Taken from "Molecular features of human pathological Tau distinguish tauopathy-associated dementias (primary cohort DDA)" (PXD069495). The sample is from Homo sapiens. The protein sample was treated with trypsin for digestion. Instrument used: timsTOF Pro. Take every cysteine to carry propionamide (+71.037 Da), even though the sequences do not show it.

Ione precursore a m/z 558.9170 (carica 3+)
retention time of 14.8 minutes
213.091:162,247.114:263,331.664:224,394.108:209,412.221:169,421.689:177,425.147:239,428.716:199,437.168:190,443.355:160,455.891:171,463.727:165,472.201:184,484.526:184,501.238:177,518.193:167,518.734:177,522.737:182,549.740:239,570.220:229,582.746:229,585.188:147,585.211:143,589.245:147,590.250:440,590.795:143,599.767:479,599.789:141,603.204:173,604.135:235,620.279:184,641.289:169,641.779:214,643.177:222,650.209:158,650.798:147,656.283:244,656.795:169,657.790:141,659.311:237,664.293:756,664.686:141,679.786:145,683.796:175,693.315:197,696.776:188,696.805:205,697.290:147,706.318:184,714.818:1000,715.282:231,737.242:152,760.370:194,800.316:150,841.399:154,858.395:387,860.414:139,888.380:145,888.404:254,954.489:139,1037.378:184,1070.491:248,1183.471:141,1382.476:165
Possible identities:
1. KKEQDGGDPNEETPM	0.90
Elemental formula: C67H107N19O29S
Calculated monoisotopic mass: 1673.7203 Da
Mass error: +5.3 ppm
Cleavages seen: 4 of 14
Order taken from the database: K1-D8, P9-E11, P14-M15
Fragment annotation:
| m/z | ion |
|---|---|
| 247.114 | y2 |
| 858.395 | b8 |
| 599.767 | b11++ |
| 664.293 | b12++ |
| 714.818 | b13++ |
| 800.316 | y7-NH3 |